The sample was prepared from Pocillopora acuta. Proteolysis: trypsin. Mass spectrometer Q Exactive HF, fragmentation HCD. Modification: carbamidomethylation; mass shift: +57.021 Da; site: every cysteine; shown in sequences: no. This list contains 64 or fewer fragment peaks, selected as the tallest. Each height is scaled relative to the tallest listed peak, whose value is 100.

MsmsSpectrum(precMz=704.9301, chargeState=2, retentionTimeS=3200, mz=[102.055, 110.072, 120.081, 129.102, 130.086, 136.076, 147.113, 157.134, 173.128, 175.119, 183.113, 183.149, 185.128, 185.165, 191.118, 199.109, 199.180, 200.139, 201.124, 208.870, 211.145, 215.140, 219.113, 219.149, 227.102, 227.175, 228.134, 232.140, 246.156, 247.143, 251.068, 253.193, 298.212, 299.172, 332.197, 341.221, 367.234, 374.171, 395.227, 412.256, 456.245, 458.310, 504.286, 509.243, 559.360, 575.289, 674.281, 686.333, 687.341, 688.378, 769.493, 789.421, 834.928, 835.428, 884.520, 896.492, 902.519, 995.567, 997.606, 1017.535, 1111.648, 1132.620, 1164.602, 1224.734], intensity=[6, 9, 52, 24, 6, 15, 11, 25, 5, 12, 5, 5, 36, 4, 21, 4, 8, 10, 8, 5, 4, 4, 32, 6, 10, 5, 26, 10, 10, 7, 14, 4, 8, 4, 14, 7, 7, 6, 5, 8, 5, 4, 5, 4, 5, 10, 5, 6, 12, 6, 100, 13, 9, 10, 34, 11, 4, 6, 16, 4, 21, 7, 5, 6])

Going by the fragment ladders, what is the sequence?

Precursor neutral mass is 1407.846 Da (m/z 704.9301, charge state 2+).

y series read C-terminus first; origin at water plus a proton (19.018):
y1 175.119: +156.101 = R
y2 232.140: +57.021 = G
y4 458.310: +226.170 = tentatively L/I + L/I
y5 559.360: +101.050 = T
y7 769.493: +210.133 = a gap that fits L/I + P (order open)
y8 884.520: +115.027 = D
y9 997.606: +113.086 = L/I
y10 1111.648: +114.042 = N
y11 1224.734: +113.086 = L/I
Intact peptide (MH+) less the final y ion: 184.12 = a gap that fits A + L/I (order open)

b ladder, starting at 1.007 for a proton, read from the N-terminus:
b2 185.128: +184.121 = a gap that fits A + L/I (order open)
b3 298.212: +113.084 = L/I
b4 412.256: +114.044 = N

What the steps support is [184.121 Da]LNLD[210.133 Da]T[226.170 Da]GR; they leave the rest open. Each L may be isoleucine.

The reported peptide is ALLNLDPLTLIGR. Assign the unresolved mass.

184.121: AL, 184.121 by calculation
210.133: PL, 210.137 by calculation
226.170: LI, 226.168 by calculation
The peptide's calculated mass is 1407.845 Da.

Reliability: firm, 99%
Assigned peaks:
y7: 769.493
b2: 185.128
y8: 884.520
a2: 157.134
y10: 1111.648
y9: 997.606
y1: 175.119
y2: 232.140
b4: 412.256
b3: 298.212
LLN internal: 341.221
y11: 1224.734
LNLD internal: 456.245
b4-NH3: 395.227
y5: 559.360
y4: 458.310